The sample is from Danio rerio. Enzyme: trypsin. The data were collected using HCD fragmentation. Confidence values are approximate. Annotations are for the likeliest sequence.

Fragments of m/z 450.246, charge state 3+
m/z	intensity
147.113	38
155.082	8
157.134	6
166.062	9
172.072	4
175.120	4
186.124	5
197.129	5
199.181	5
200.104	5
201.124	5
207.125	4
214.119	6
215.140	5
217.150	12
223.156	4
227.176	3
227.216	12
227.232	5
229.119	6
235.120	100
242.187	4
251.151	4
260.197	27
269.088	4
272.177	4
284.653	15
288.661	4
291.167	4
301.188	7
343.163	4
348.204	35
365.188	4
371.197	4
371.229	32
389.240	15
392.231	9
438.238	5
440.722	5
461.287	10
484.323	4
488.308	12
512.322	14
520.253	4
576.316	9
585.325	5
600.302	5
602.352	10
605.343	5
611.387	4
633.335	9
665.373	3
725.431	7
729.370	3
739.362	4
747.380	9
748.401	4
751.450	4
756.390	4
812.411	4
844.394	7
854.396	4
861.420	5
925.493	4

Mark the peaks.
147.113 is y1, 172.072 is internal GN, 186.124 is internal NV-CO, 199.181 is internal IL-CO, 201.124 is internal LD-CO, 207.125 is a2, 214.119 is internal NV, 223.156 is internal HI-CO, 227.176 is internal IL, 229.119 is internal LD, 235.120 is b2, 242.187 is y2-H2O, 251.151 is internal HI, 260.197 is y2, 288.661 is b5²⁺, 343.163 is internal NVE, 348.204 is b3, 365.188 is b7-H2O²⁺, 371.229 is y3-H2O, 389.240 is y3, 461.287 is b4, 488.308 is y4, 576.316 is b5, 585.325 is y5-NH3, 602.352 is y5, 605.343 is a6, 633.335 is b6, 729.370 is b7-H2O, 747.380 is b7, 756.390 is y7-NH3, 844.394 is b8-NH3, 861.420 is b8

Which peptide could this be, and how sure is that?
PHILDGNNVELK (firm, 99%)

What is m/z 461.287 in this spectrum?
The annotation at m/z 461.287 is b4, which stands for the first 4 residues (PHIL), charge 1+.